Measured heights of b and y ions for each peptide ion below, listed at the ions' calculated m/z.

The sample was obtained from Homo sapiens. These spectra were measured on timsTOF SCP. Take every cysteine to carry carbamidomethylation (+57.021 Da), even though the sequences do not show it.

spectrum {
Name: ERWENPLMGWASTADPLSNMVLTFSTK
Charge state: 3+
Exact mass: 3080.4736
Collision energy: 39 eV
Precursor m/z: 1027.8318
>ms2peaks
(335.193 40) "y3"
(583.309 51) "y5"
(669.360 66) "y12++"
(685.819 54) "b11++"
(696.393 64) "y6"
(726.874 40) "y13++"
(779.859 72) "b13++"
(856.432 65) "y16++"
(872.891 100) "b15++"
(921.417 29) "b16++"
(1056.493 58) "b8"
}

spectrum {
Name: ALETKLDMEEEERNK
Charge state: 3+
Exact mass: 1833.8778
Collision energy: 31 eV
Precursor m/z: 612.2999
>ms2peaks
(546.299 52) "y4"
(646.793 89) "y10++"
(710.840 9) "y11++"
(761.364 95) "y12++"
(771.425 51) "b7"
(804.385 59) "y6"
(825.886 100) "y13++"
(902.465 55) "b8"
(933.427 41) "y7"
}

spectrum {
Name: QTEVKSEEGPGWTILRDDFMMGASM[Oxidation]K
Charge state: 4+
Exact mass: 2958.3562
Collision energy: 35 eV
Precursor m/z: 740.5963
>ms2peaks
(230.114 94) "b2"
(359.156 66) "b3"
(640.279 50) "y6"
(709.317 42) "y12++"
(765.859 100) "y13++"
(771.320 50) "y7"
(816.383 81) "y14++"
(909.423 63) "y15++"
(931.437 19) "b8"
(937.934 80) "y16++"
(986.460 81) "y17++"
(1144.013 73) "y20++"
}

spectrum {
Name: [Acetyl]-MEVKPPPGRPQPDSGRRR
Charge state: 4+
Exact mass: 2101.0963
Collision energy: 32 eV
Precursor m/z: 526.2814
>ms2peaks
(303.101 62) "b2"
(316.191 100) "y5++"
(534.786 99) "y9++"
(566.303 44) "b10++"
(627.317 43) "b5"
(631.375 21) "y5"
(641.348 70) "y11++"
(689.874 70) "y12++"
(736.372 89) "b13++"
(738.401 94) "y13++"
(786.927 67) "y14++"
}

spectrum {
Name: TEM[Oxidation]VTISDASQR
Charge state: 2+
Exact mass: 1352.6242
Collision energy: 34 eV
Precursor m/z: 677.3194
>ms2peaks
(231.098 79) "b2"
(378.133 51) "b3"
(390.210 30) "y3"
(461.247 58) "y4"
(477.201 14) "b4"
(576.274 46) "y5"
(578.249 31) "b5"
(663.306 87) "y6"
(776.390 43) "y7"
(877.437 100) "y8"
(976.506 58) "y9"
(1123.541 40) "y10"
(1179.520 49) "b11"
}

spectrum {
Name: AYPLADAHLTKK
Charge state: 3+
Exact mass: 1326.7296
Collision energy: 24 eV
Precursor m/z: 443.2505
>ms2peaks
(235.108 47) "b2"
(349.221 38) "y6++"
(376.255 35) "y3"
(420.206 40) "b8++"
(442.253 66) "y8++"
(489.340 19) "y4"
(498.795 51) "y9++"
(547.322 100) "y10++"
(626.398 41) "y5"
(628.854 36) "y11++"
(697.436 25) "y6"
(812.462 35) "y7"
(883.500 44) "y8"
(996.584 68) "y9"
}

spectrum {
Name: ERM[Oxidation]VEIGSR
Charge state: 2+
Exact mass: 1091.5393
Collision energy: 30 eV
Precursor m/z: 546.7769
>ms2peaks
(286.151 49) "b2"
(319.172 60) "y3"
(432.257 57) "y4"
(561.299 100) "y5"
(660.367 50) "y6"
(661.297 54) "b5"
(807.403 72) "y7"
(831.403 66) "b7"
}

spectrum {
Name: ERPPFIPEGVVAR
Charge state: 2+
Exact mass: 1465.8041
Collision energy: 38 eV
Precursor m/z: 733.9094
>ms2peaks
(286.151 58) "b2"
(501.314 82) "y5"
(630.357 100) "y6"
(727.410 70) "y7"
(740.409 83) "b6"
(966.504 55) "b8"
(1181.668 48) "y11"
(1292.700 33) "b12"
}